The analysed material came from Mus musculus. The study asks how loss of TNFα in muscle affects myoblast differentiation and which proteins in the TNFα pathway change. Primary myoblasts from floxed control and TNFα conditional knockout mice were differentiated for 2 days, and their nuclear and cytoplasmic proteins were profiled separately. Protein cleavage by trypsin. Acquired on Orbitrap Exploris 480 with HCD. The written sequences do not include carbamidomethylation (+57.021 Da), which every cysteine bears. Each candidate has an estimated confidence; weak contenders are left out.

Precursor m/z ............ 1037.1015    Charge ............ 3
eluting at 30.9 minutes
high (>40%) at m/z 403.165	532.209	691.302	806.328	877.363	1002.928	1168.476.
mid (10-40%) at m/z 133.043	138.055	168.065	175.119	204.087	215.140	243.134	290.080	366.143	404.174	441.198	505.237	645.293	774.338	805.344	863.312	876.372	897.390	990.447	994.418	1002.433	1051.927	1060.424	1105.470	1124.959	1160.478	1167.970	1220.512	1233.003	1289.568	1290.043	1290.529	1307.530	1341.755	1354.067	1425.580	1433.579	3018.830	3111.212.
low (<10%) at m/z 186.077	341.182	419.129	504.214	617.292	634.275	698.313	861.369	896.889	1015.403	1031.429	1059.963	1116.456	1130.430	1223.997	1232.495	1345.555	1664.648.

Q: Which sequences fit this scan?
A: LECELESEDPDKGGNESDDLAN[Deamidated]GETGGDR
Certainty: 90%
Other candidates: n/a

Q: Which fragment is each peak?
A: 133.043 imm(C(cam)) | 175.119 y1 | 215.140 a2 | 243.134 b2 | 290.080 internal-EC | 341.182 internal-PDK | 403.165 b3 | 504.214 a4 | 505.237 y5 | 532.209 b4 | 634.275 y6 | 645.293 b5 | 691.302 y7 | 774.338 b6 | 806.328 y8 | 861.369 b7 | 877.363 y9 | 896.889 y18^2+ | 897.390 y18^2+ isotope | 990.447 y10 | 994.418 y20-NH3^2+ | 1002.928 y20^2+ | 1031.429 parent-NH3^3+ | 1051.927 y21-NH3^2+ | 1060.424 b19^2+ | 1105.470 y11 | 1116.456 y22-NH3^2+ | 1124.959 y22^2+ | 1168.476 y23^2+ | 1220.512 y12 | 1223.997 y24-H2O^2+ | 1233.003 y24^2+ | 1290.529 y13-NH3 | 1307.530 y13 | 1345.555 y26-NH3^2+ | 1354.067 y26^2+ | 1425.580 y27-NH3^2+ | 1664.648 y17